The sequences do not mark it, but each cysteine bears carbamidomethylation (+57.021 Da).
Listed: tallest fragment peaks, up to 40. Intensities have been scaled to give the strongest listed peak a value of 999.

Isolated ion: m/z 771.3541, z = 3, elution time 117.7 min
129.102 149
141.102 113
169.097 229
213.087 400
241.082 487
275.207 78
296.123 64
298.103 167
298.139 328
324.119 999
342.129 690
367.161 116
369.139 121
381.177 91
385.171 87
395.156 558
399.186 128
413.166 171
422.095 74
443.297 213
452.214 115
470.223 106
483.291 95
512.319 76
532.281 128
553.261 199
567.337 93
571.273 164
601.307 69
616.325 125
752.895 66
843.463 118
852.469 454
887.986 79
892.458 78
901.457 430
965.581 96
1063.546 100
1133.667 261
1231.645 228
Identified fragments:
m/z 129.10: y1-H2O
m/z 141.10: int AP-CO
m/z 169.10: int AP
m/z 241.08: b2-H3PO4
m/z 275.21: y2
m/z 298.14: int PAE
m/z 342.13: b3-H3PO4
m/z 399.19: int ETAP
m/z 413.17: b4-H3PO4
m/z 422.10: b3-H2O
m/z 443.30: y4
m/z 470.22: int PAETA
m/z 483.29: y9-H3PO4++
m/z 512.32: y5-H3PO4
m/z 532.28: y9++
m/z 567.34: y11-H3PO4++
m/z 571.27: int PAETAT
m/z 616.33: y11++
m/z 752.90: y14++
m/z 852.47: y17-H3PO4++
m/z 887.99: y18-H3PO4++
m/z 892.46: y17-H2O++
m/z 901.46: y17++
m/z 965.58: y9-H3PO4
m/z 1063.55: y9
m/z 1133.67: y11-H3PO4
m/z 1231.65: y11
Best match: [+42.0106]-S[+79.9663]ETAPAETATPAPVEKS[+79.9663]PAKK (fairly high)
Mods: acetylation on the N-terminus, phosphorylation on S1 and phosphorylation on S17; Chemical formula: C93H156N24O40P2; Calculated monoisotopic mass: 2311.0386 Da; Precursor mass error: +0.8 ppm; Bonds covered: 6 of 20; From protein: Histone H1.5 (H1-5, P16401); Residues: 2-22; Protein's organism: Homo sapiens; Neutral mass: 2311.040 Da; Residues whose order the peaks leave open: S1-A4, P5-E7, T8-T10, P11-A12, P13-S17, P18-A19

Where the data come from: Species sampled: Homo sapiens. Cells lysed in guanidine HCl, trypsin digested, desalted on C18, phosphopeptides enriched by Fe3+-IMAC; nanoLC 3.5 h gradient on C18, Q Exactive Plus, data-dependent HCD, label-free. Proteins were cut into peptides with trypsin. For these measurements the instrument was Q Exactive Plus and fragmentation was done by HCD.